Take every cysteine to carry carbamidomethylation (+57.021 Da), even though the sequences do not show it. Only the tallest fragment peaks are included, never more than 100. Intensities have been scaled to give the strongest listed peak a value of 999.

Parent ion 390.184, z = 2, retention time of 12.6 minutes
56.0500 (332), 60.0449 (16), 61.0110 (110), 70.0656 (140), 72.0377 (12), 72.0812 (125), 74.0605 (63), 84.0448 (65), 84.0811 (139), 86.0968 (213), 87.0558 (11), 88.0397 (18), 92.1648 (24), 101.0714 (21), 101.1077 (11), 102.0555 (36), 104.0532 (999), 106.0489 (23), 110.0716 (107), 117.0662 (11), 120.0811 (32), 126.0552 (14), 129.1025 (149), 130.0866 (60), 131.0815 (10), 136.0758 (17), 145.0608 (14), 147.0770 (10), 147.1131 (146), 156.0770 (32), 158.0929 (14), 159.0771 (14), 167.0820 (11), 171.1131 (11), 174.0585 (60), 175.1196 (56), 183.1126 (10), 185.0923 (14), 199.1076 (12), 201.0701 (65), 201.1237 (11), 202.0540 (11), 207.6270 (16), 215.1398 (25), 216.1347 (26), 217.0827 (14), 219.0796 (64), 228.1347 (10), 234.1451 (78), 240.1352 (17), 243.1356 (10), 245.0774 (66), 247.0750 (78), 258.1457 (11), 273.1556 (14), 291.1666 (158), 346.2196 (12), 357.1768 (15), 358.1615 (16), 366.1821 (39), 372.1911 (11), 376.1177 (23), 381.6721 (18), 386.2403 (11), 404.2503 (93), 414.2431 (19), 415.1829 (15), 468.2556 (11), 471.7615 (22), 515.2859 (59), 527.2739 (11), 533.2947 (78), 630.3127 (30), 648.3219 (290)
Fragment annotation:
147.1131 → y1 +K
234.1451 → y2 +S
291.1666 → y3 +G
404.2503 → y4 +L
533.2947 → y5 +E
648.3219 → y6 +D
247.0750 → b2 +MD
376.1177 → b3 +E
129.1025 → y1-18
130.0866 → y1-17
216.1347 → y2-18
273.1556 → y3-18
386.2403 → y4-18
515.2859 → y5-18
258.1457 → y5-18^2
630.3127 → y6-18
219.0796 → a2
381.6721 → p-17^2
117.0662 → internal GS-28
145.0608 → internal GS
171.1131 → internal LG
215.1398 → internal EL-28
217.0827 → internal DE-28
243.1356 → internal EL
245.0774 → internal DE
358.1615 → internal DEL
415.1829 → internal DELG
60.0449 → Imm-S
84.0448 → Imm-E-18
84.0811 → Imm-K-17
86.0968 → Imm-L/I
88.0397 → Imm-D
101.1077 → Imm-K
102.0555 → Imm-E
104.0532 → Imm-M
Shortlist:
1. MDELGSK	99%
Modifications: none
Chemical formula: C31H54N8O13S
Calculated monoisotopic mass: 778.3531 Da
Explained intensity: 66%
Taxon: Mus musculus
Observed mass: 778.353 Da
Residues whose order the peaks leave open: none

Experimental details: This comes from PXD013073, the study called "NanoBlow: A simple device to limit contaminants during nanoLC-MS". Sample origin: Mus musculus. Conditions of this sample: material: brain tryptic digest; dose: 500 ng peptide injected. Proteins were proteolysed with trypsin. The mass spectrometer used was Q Exactive, with HCD as the fragmentation method.